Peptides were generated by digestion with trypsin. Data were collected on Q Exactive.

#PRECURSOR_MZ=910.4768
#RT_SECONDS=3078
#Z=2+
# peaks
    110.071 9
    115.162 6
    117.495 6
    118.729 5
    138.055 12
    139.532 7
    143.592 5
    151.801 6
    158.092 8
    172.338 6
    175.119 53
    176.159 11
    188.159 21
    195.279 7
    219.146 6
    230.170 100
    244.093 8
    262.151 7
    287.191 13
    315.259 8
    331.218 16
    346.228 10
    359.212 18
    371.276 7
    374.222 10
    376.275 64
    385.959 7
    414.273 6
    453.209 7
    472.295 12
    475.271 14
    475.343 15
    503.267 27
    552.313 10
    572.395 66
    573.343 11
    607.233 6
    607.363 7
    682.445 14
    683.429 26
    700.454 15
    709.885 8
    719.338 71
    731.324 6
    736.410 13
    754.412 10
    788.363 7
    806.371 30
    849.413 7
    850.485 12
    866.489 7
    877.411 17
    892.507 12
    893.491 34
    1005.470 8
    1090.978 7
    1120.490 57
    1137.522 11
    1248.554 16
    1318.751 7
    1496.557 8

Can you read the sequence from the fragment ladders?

The precursor's neutral mass is 1818.939 Da, given m/z 910.4768 and charge 2+.

The y series is read from the C-terminus and starts from water plus a proton (19.018):
y1 376.275: +357.257 = K(+229.16)
y2 475.343: +99.068 = V
y3 572.395: +97.052 = P
y4 700.454: +128.059 = Q
Remaining mass between the last y ion and MH+: 1119.49 = a gap, not read here

b ions, from the N-terminus, starting at a proton (1.007):
b1 287.191: +286.184 = G with the terminal +229.16
b2 374.222: +87.031 = S
b3 503.267: +129.045 = E
b5 719.338: +216.071 = maybe D + T, or E + S; order not shown
b6 806.371: +87.033 = S
b7 877.411: +71.040 = A
b8 1005.470: +128.059 = Q
b9 1120.490: +115.020 = D
b10 1248.554: +128.064 = Q
From the final b ion to the whole peptide (MH+ minus water): 553.38 = a gap, not read here

The steps fix [TMT6plex]-GSE<216.071>SAQDQPVK[TMT6plex], where a mass stands for residues that they leave open.

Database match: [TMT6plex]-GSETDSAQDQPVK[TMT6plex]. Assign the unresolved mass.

TD accounts for the 216.071 gap (calc. 216.075).
Peptide mass: 1818.937 Da (calculated).

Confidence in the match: firm
Marked peaks: 230.17 whole tag; 719.34 b5; 572.40 y3; 376.28 y1; 1120.49 b9; 806.37 b6; 503.27 b3; 683.43 y4-NH3; 877.41 b7; 1248.55 b10; 700.45 y4; 475.34 y2; 475.27 a3; 682.45 y4-H2O; 287.19 b1; 374.22 b2; 346.23 a2; 1005.47 b8; 244.09 internal QD; 849.41 a7; 788.36 b6-H2O